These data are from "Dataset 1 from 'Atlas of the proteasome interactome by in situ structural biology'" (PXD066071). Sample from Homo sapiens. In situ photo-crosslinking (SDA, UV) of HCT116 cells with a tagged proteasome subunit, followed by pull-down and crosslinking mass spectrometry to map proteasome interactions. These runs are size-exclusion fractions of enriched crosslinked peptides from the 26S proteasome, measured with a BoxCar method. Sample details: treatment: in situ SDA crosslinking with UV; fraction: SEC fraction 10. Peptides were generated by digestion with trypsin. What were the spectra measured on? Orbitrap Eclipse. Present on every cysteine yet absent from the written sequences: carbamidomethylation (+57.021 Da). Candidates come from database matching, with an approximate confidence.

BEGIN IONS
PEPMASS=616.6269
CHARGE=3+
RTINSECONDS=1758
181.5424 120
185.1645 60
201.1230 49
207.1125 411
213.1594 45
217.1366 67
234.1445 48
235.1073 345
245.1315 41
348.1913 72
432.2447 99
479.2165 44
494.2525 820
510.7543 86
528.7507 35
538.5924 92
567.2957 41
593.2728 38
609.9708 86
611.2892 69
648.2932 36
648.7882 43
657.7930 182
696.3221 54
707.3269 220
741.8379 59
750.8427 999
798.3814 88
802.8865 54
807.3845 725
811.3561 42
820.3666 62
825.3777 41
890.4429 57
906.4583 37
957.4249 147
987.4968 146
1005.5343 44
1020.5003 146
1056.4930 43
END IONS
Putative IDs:
- AYISVEEVHDDGTPTSK (confidence 0.99)
Chemical formula: C79H122N20O31 | Monoisotopic mass: 1846.8585 Da | Precursor mass error: +0.2 ppm | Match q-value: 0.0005 | Cleavage: one end was not made by the enzyme | Order not fixed by the main ion series: A1-Y2, D10-T13, P14-T15, S16-K17
Peaks accounted for: [(750.84, "y14++"), (807.38, "y15++"), (207.11, "a2"), (235.11, "b2"), (707.33, "y13++"), (657.79, "y12++"), (957.42, "y9"), (432.24, "y4"), (538.59, "y15+++"), (798.38, "y15-H2O++"), (348.19, "b3"), (820.37, "y8"), (741.84, "y14-H2O++"), (201.12, "internal IS"), (234.14, "y2"), (479.22, "y9++"), (648.79, "y12-H2O++"), (1056.49, "y10"), (593.27, "y11++"), (528.75, "y10++")]